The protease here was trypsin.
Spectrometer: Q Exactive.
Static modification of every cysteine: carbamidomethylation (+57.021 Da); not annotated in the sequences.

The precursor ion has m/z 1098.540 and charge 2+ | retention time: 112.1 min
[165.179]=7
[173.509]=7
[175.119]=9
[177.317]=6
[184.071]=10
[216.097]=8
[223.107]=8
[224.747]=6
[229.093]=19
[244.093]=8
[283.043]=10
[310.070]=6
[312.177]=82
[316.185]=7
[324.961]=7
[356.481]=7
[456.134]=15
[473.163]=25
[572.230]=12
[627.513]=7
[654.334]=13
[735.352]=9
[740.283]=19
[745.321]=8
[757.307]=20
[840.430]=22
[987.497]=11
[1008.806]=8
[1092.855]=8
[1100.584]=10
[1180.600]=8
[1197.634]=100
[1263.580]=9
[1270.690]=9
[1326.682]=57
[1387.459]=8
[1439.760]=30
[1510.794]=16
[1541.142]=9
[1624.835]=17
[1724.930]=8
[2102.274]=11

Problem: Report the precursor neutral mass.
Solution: The calculation (m/z − 1.00728) × 2 returns 2195.065 Da.

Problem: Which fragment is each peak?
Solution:
1197.634 → y_10
312.177 → y_2
1326.682 → y_11
1439.760 → y_12
473.163 → b_4
840.430 → y_7
757.307 → b_7
229.093 → b_2
740.283 → b_7-NH3
1624.835 → y_14
1510.794 → y_13
456.134 → b_4-NH3
654.334 → y_5
572.230 → b_5
987.497 → y_8
1100.584 → y_9
175.119 → y_1
1180.600 → y_10-NH3
216.097 → int NE-CO
244.093 → int NE

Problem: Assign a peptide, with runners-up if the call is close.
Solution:
  NNEDVNAIEPLFSVNIDHR, probability 0.99

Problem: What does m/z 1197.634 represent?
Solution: m/z 1197.634 is assigned as y_10, that is, the last 10 residues (PLFSVNIDHR), charge 1+.

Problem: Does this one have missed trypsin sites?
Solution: Missed cleavages: none.

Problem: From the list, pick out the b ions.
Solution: b2, b4, b5 and b7.